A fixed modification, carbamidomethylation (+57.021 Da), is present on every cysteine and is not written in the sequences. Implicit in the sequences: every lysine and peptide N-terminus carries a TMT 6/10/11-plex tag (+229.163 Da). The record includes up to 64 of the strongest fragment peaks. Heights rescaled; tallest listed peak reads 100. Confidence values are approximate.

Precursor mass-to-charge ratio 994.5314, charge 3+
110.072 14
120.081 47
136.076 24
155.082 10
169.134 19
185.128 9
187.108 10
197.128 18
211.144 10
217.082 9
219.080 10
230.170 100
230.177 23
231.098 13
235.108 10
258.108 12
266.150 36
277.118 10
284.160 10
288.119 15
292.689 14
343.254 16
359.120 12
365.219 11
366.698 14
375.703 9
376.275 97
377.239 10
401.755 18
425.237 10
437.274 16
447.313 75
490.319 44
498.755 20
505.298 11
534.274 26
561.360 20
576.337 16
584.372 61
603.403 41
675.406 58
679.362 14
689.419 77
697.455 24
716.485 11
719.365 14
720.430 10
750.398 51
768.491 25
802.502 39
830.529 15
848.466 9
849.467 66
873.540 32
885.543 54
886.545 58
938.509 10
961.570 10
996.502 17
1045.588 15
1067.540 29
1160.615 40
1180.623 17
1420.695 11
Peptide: LFAQLAGDDMEVSATELMNILNK
Reliability: almost certain, 99%
Mods: only the fixed ones | Molecular formula: C125[13C]8H219N29[15N]2O41S2 | Calculated mass: 2980.5655 Da | Mass error: +2.3 ppm | Matched intensity: 38% | Bonds covered: 14 of 22 | Source protein: Calpain small subunit 1 (CAPNS1, P04632) | Organism: Homo sapiens | Precursor neutral mass: 2980.572 Da
Fragment annotation:
120.081,immonium F
230.170,tag ion
343.254,b1
359.120,internal AGDD
376.275,y1
490.319,b2
561.360,b3
603.403,y3
689.419,b4
716.485,y4
802.502,b5
830.529,y5
873.540,b6
961.570,y6
1045.588,b8
1160.615,b9
1420.695,b11
Likely also present: AQFVPLPVSVSVEFAVAATDCIAK/3 at m/z 993.22, with y2 447.313, b3 576.337, b4 675.406, y4 720.430, b6 885.543

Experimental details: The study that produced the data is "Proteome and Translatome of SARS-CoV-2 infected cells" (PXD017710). This one is from Homo sapiens. Enzyme used for proteolysis: trypsin. The measurements used Q Exactive HF as the mass spectrometer and HCD for fragmentation.